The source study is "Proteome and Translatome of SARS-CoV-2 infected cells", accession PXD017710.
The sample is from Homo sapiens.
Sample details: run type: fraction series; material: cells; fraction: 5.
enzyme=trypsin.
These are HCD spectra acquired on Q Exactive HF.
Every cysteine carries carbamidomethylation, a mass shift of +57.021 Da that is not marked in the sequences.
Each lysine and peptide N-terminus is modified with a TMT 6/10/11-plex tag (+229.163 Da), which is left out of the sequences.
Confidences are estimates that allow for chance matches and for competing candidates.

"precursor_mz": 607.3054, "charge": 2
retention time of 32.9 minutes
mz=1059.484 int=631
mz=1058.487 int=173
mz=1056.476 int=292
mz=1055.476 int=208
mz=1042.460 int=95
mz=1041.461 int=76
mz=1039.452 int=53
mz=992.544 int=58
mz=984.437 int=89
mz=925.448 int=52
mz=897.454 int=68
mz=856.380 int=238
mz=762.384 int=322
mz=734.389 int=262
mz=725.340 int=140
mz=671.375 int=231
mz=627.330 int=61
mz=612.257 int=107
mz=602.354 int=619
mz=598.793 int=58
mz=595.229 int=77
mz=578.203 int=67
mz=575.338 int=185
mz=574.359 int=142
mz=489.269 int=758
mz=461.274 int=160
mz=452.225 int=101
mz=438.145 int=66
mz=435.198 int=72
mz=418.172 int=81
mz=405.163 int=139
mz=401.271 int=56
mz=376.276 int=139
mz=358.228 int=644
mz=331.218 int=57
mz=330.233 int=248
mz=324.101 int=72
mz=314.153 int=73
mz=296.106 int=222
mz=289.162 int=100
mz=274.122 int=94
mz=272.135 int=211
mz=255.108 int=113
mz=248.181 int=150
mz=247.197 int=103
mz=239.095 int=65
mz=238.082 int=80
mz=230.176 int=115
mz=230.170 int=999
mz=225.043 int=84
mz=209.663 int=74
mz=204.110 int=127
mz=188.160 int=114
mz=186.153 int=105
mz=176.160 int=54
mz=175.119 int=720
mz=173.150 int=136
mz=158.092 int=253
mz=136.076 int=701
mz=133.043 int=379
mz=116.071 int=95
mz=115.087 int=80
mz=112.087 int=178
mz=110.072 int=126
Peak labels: {"175.119": "y1 +R", "289.162": "y2 +N", "452.225": "y3 +Y", "612.257": "y4 +C", "725.340": "y5 +L", "856.380": "y6 +M", "358.228": "b1 +Q", "489.269": "b2 +M", "602.354": "b3 +L", "762.384": "b4 +C", "925.448": "b5 +Y", "158.092": "y1-NH3", "272.135": "y2-NH3", "435.198": "y3-NH3", "595.229": "y4-NH3", "330.233": "a1", "461.274": "a2", "574.359": "a3", "734.389": "a4", "897.454": "a5", "598.793": "precursor-NH3^2", "274.122": "int(LC)", "296.106": "int(CY-CO)", "324.101": "int(CY)", "405.163": "int(MLC)", "438.145": "int(CYN)", "112.087": "imm(R-NH3)", "133.043": "imm(C(cam))", "136.076": "imm(Y)", "230.170": "cleaved tag"}
Suggested sequence: QMLCYNR, probability 99%
Modifications: only the fixed ones; Calculated monoisotopic mass: 1212.5946 Da; Share of listed intensity explained: 66%; Bond coverage: 6 of 6; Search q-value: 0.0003; Source protein: Mitochondrial-processing peptidase subunit beta (PMPCB, O75439); Residues: 425-431; Organism: Homo sapiens; Precursor neutral mass: 1212.596 Da; Residues whose order the peaks leave open: none